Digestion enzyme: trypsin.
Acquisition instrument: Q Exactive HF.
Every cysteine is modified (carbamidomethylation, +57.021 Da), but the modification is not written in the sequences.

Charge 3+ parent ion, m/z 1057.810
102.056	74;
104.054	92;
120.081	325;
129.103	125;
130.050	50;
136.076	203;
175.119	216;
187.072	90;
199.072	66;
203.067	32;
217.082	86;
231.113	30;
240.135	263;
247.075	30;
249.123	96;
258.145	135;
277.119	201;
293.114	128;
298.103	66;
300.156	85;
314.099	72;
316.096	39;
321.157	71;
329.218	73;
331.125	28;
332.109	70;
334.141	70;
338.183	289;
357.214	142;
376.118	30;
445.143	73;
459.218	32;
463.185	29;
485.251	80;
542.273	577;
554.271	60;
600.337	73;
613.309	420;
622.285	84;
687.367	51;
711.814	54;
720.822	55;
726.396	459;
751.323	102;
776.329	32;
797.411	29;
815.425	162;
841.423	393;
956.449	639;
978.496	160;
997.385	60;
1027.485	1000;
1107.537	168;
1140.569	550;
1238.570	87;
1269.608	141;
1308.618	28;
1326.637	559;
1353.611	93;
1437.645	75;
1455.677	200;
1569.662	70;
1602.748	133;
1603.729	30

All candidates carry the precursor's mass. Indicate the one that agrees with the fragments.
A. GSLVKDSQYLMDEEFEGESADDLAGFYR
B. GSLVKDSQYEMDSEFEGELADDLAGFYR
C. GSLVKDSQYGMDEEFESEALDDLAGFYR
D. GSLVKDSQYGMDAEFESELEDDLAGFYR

B

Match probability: 99%
Assigned peaks: y1 175.12; y2 338.18; y3 485.25; y4 542.27; y5 613.31; y6 726.40; y7 841.42; y8 956.45; y9 1027.49; y10 1140.57; y11 1269.61; y12 1326.64; y13 1455.68; y14 1602.75; b3 258.15; b4 357.21; b6 600.34; b7 687.37; b8 815.43; b9 978.50; b10 1107.54; b10(2+) 554.27; b11 1238.57; b12 1353.61; b13(2+) 720.82; b14 1569.66; y2-NH3 321.16; y12-H2O 1308.62; b3-H2O 240.14; b8-H2O 797.41; b13-H2O(2+) 711.81; b14-H2O(2+) 776.33; a4 329.22; internal-EG 187.07; internal-SE-H2O 199.07; internal-DS 203.07; internal-SE 217.08; internal-MD 247.08; internal-EF-CO 249.12; internal-EF 277.12; internal-YE 293.11; internal-GEL 300.16; internal-DSE-H2O 314.10; internal-DSQ 331.13; internal-DSE 332.11; internal-FEG 334.14; internal-EMD 376.12; internal-KDSQ 459.22; internal-EFEG 463.19; immonium E 102.06; immonium M 104.05; immonium F 120.08; immonium Y 136.08